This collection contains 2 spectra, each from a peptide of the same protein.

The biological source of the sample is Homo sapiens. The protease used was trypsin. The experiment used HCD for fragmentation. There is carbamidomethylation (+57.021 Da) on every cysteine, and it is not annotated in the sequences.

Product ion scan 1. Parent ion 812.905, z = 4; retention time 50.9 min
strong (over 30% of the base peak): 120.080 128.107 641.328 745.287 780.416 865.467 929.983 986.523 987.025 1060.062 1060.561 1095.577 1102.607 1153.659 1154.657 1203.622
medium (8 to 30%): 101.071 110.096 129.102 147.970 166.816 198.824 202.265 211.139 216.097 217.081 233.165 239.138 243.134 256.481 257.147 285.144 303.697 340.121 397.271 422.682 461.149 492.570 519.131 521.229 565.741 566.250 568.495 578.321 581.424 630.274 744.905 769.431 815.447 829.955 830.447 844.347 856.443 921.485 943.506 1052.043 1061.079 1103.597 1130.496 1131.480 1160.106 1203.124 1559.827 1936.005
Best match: [+42.0106]-LESEEDVSQAFLEAVAEEKPHVKPYFSK - 99%
Peak annotations: 101.071: Q immonium, 120.080: F immonium, 128.107: a1, 129.102: y1-H2O, 216.097: internal-SQ, 217.081: internal-ES, 243.134: internal-LE, 257.147: y6 3+, 285.144: b2, 461.149: internal-SEED, 630.274: b5, 641.328: y5, 744.905: y12 2+, 745.287: b6, 769.431: y6, 780.416: y13 2+, 829.955: y14 2+, 844.347: b7, 865.467: y15 2+, 921.485: y16-NH3 2+, 929.983: y16 2+, 986.523: y17 2+, 987.025: y17 2+ isotope, 1060.062: y18 2+, 1060.561: y18 2+ isotope, 1095.577: y19 2+, 1102.607: y9, 1130.496: b10, 1203.124: y21 2+, 1203.622: y21 2+ isotope, 1559.827: y13

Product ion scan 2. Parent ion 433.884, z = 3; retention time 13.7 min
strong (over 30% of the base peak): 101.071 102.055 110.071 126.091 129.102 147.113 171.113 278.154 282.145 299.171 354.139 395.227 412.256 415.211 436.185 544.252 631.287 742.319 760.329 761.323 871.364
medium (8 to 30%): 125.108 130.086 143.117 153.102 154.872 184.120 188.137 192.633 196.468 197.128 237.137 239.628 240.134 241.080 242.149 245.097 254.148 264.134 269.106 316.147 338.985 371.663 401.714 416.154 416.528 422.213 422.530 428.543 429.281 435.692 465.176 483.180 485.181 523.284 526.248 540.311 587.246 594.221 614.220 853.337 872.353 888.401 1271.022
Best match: [+42.0106]-KQIQESEHMK - 99%
Peak annotations: 101.071: Q immonium, 102.055: E immonium, 110.071: H immonium, 129.102: y1-H2O, 130.086: y1-NH3, 143.117: a1, 147.113: y1, 171.113: b1, 242.149: internal-QI, 269.106: internal-HM, 278.154: y2, 282.145: b2-NH3, 299.171: b2, 316.147: y5 2+, 354.139: internal-SEH, 371.663: y6-H2O 2+, 395.227: b3-NH3, 412.256: b3, 415.211: y3, 435.692: y7-H2O 2+, 436.185: y7-NH3 2+, 483.180: internal-ESEH, 485.181: internal-SEHM, 523.284: b4-NH3, 526.248: y4-H2O, 540.311: b4, 544.252: y4, 631.287: y5, 742.319: y6-H2O, 760.329: y6, 871.364: y7-NH3, 888.401: y7

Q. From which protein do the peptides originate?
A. Myosin light chain kinase, smooth muscle (MYLK, Q15746).